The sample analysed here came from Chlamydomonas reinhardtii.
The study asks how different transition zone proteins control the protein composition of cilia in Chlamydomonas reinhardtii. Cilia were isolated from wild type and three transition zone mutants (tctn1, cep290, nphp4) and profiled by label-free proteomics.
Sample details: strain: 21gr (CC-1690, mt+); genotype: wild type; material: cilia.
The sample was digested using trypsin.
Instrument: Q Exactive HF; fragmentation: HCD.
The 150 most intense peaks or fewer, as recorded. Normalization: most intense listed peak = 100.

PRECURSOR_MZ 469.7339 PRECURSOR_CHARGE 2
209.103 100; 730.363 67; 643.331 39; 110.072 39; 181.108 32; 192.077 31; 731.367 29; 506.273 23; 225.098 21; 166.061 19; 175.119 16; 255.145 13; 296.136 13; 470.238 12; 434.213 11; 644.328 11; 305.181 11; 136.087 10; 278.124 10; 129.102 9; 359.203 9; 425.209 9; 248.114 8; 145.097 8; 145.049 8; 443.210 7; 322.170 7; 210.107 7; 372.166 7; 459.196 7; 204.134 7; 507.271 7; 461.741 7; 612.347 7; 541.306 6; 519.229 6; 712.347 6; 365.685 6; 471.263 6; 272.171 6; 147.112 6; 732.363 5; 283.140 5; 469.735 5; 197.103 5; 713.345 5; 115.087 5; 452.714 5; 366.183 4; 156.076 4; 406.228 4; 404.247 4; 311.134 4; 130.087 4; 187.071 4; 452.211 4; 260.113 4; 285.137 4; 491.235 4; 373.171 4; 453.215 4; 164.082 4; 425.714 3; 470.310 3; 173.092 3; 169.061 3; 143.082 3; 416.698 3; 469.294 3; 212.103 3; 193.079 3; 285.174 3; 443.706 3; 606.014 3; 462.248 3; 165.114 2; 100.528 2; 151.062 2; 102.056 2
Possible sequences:
1. AHSHFSPR: 0.99
Chemical formula: C41H59N15O11
Precursor mass error: +1.5 ppm
Share of listed intensity explained: 64%
Bonds covered: 7 of 7
Taxon: Chlamydomonas reinhardtii
Neutral mass: 937.453 Da
Ions assigned:
y(1)+: 175.12
y(2)+: 272.17
y(3)+: 359.20
y(4)+: 506.27
y(5)+: 643.33
y(5)++: 322.17
y(6)+: 730.36
y(6)++: 365.69
y(7)++: 434.21
b(2)+: 209.10
b(3)+: 296.14
y(2)-NH3+: 255.15
y(6)-H2O+: 712.35
y(7)-H2O++: 425.21
b(3)-H2O+: 278.12
a(2)+: 181.11
precursor++: 469.74
int HS-CO: 197.10
int HS: 225.10
int HF: 285.14
int SHF: 372.17
int SHFS: 459.20
imm H: 110.07
b(2)+ M+1: 210.11
y(6)++ M+1: 366.18
int SHF M+1: 373.17
y(7)-H2O++ M+1: 425.71
y(6)-H2O+ M+1: 713.35
y(6)+ M+1: 731.37
y(6)+ M+2: 732.36